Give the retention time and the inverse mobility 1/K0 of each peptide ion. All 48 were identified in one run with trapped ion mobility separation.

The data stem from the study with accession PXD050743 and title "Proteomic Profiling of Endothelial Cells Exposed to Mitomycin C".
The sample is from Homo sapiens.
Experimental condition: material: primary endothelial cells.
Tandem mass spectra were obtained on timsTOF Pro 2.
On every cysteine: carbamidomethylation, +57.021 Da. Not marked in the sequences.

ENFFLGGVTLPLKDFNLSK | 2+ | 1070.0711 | 60.3 min | 1.260
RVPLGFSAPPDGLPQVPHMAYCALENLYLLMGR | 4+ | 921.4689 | 63.5 min | 1.135
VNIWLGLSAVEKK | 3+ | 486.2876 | 44.9 min | 0.821
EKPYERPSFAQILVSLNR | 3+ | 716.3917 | 46.7 min | 0.894
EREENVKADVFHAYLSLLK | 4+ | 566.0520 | 49.0 min | 0.909
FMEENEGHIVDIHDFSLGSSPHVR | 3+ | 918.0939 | 38.2 min | 1.101
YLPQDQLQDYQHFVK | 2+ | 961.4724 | 34.3 min | 1.171
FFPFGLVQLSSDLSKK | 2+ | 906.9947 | 59.5 min | 1.222
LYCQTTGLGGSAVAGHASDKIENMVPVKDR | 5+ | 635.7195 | 30.9 min | 0.924
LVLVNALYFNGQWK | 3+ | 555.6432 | 56.6 min | 0.877
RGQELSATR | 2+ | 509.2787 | 6.4 min | 0.873
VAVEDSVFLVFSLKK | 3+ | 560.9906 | 56.0 min | 0.837
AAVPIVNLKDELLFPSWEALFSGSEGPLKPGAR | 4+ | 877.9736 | 62.0 min | 1.098
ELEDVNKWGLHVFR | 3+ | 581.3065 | 38.3 min | 0.877
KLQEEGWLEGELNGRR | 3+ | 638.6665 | 28.2 min | 0.913
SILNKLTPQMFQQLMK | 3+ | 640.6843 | 56.1 min | 0.833
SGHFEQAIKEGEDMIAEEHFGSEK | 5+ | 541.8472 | 41.2 min | 0.856
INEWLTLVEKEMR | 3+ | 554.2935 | 53.2 min | 0.795
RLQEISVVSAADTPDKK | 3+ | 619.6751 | 18.4 min | 0.941
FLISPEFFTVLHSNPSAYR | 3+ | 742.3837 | 59.2 min | 0.985
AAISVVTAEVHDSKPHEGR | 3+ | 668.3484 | 15.1 min | 0.919
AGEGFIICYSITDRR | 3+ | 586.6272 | 37.0 min | 0.851
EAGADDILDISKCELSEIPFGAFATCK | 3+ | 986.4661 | 61.0 min | 1.188
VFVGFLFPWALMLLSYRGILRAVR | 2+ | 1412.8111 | 64.4 min | 1.449
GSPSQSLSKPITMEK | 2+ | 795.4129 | 15.9 min | 1.107
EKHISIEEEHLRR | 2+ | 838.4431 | 9.8 min | 1.077
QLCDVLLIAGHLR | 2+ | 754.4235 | 49.7 min | 1.107
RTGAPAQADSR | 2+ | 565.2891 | 5.5 min | 0.901
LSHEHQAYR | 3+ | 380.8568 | 5.3 min | 0.770
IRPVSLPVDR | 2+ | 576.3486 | 20.9 min | 0.929
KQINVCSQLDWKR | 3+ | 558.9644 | 19.5 min | 0.856
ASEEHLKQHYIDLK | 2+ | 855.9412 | 12.9 min | 1.111
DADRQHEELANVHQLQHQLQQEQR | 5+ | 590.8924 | 20.8 min | 0.881
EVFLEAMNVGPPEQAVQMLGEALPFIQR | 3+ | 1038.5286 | 63.8 min | 1.217
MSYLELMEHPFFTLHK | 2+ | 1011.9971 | 56.4 min | 1.218
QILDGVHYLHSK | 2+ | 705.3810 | 20.6 min | 1.043
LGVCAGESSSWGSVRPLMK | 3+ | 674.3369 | 34.7 min | 0.958
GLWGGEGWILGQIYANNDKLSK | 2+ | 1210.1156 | 57.4 min | 1.392
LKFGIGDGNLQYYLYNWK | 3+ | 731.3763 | 55.3 min | 0.924
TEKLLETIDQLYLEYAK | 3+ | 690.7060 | 60.0 min | 0.905
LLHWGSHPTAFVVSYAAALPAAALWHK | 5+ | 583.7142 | 56.6 min | 0.933
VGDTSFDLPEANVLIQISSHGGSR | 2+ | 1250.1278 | 54.9 min | 1.503
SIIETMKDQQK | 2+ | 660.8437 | 14.0 min | 0.988
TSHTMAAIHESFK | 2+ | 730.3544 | 12.6 min | 1.043
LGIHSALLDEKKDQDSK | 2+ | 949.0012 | 15.8 min | 1.206
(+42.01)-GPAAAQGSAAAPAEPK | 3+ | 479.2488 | 12.7 min | 0.835
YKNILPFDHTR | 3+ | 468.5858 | 21.8 min | 0.763
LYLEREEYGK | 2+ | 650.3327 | 14.3 min | 0.992